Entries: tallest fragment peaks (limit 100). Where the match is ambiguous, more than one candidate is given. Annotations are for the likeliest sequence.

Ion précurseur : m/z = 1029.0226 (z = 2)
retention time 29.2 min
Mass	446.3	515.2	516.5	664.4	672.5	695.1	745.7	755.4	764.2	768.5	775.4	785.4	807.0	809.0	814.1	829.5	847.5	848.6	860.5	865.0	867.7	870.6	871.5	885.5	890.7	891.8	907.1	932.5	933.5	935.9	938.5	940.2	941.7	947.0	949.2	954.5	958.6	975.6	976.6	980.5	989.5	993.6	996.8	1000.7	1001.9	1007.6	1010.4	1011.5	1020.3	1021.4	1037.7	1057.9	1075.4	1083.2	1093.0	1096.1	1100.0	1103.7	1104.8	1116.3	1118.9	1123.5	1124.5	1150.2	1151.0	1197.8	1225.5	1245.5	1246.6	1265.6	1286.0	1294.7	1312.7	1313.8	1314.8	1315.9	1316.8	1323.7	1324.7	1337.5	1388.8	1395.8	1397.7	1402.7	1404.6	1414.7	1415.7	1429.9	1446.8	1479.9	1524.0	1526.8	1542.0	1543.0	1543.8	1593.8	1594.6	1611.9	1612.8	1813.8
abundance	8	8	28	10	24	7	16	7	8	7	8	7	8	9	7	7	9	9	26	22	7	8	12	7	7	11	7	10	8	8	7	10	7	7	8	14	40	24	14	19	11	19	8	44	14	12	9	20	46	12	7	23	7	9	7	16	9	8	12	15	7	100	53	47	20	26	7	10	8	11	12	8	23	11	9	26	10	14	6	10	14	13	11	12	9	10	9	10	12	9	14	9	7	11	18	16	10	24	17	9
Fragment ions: y4 446.3, y7 +ALD 745.7, y8 +D 860.5, y9 +N(deam) 975.6, y10 +K 1103.7, y12 +PD 1315.9, y13 +N 1429.9, y14 +N 1543.8, b9 954.5, b11 +KN(deam) 1197.8, b12 +D 1312.7, b15 +ALD 1611.9, y9-NH3 958.6, b12-H2O 1294.7, b15-H2O 1593.8, precursor-H2O²⁺ 1020.3, y9 isotope 976.6, b12 isotope 1313.8, y12 isotope 1316.8, b15-H2O isotope 1594.6, b15 isotope 1612.8
Assignment: ESIALNNPDKN(deam)DALDVLSK (prob. 0.85)
Molecular formula: C87H145N23O34
Precursor mass error: -0.9 ppm
Bond coverage: 8 of 18
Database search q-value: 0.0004

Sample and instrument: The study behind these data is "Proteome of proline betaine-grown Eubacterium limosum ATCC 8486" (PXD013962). The sample is from Eubacterium limosum. Experimental condition: strain: ATCC 8486; material: cells; medium: defined medium with 50 mM proline betaine; treatment: growth substrate proline betaine. The protease here was trypsin. Recorded on Orbitrap Fusion. Expect fragment mass errors of up to 0.5 m/z.